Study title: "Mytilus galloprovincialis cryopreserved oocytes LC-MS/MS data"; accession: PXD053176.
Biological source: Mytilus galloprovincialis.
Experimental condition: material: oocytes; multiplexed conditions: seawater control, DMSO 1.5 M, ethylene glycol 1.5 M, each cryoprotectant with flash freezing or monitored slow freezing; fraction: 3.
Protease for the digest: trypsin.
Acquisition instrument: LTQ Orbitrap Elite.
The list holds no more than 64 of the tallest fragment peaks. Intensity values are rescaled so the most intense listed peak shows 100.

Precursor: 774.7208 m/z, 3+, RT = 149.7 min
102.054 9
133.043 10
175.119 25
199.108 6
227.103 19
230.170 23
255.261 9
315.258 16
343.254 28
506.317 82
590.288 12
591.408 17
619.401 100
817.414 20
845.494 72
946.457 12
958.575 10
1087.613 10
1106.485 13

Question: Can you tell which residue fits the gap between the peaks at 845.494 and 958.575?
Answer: The residue matching the gap of 113.081 is leucine or isoleucine (L/I), residue mass 113.084.

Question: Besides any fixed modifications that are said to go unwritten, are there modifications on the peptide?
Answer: Yes, it bears a TMT 6/10/11-plex tag on the N-terminus and carbamidomethylation on C9.

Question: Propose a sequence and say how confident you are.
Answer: [+229.1629]-IYIPELEEC[+57.0215]ENLNATER [0.99]

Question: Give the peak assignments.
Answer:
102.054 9 imm(E)
133.043 10 imm(C(cam))
175.119 25 y(1)
199.108 6 internal-PE-CO
227.103 19 internal-PE
230.170 23 cleaved tag
255.261 9 unassigned
315.258 16 a(1)
343.254 28 b(1)
506.317 82 b(2)
590.288 12 y(5)
591.408 17 a(3)
619.401 100 b(3)
817.414 20 y(7)
845.494 72 b(5)
946.457 12 y(8)
958.575 10 b(6)
1087.613 10 b(7)
1106.485 13 y(9)

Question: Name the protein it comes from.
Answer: Deoxyuridine 5'-triphosphate nucleotidohydrolase (MGAL_10B011480, A0A8B6GLS4), residues 132 to 148 (not unique: other genes encoding it, 1).

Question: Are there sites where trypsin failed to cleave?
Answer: None.